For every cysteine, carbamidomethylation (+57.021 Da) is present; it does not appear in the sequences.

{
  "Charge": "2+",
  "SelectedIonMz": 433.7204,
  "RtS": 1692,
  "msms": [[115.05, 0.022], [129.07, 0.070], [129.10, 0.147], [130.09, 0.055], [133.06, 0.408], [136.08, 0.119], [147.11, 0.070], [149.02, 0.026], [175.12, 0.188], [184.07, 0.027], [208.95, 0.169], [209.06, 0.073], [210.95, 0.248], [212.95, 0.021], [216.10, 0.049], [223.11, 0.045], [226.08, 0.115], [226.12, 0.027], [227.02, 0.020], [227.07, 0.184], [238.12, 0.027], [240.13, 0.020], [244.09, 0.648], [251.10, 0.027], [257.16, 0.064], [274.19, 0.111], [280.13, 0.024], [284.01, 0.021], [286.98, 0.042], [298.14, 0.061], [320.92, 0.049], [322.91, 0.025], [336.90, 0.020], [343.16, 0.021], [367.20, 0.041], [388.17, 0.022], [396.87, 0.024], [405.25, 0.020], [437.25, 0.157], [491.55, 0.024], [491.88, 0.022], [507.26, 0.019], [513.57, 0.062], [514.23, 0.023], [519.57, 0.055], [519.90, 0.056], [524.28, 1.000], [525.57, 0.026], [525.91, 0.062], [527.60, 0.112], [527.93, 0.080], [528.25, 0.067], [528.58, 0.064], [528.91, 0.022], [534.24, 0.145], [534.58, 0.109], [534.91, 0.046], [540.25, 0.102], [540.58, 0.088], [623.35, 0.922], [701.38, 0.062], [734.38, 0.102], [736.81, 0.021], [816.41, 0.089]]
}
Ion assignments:
524.28: y4
623.35: y5
244.09: b2
175.12: y1
227.07: b2-17
437.25: y3
136.08: imm. Y
226.08: b2-18
274.19: y2
734.38: y6-17
257.16: y2-17
216.10: a2
223.11: int(SY-28)
367.20: y6-18^2
251.10: int(SY)
343.16: b3
507.26: y4-17
Top hit: N(deam)QVSYVR
Conf.: 75%
Close rivals: NQ(deam)VSYVR, probability 20%
Protein's organism: Homo sapiens; Observed mass: 865.426 Da

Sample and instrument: Organism: Homo sapiens. Cleavage enzyme: trypsin. The data were collected using HCD fragmentation.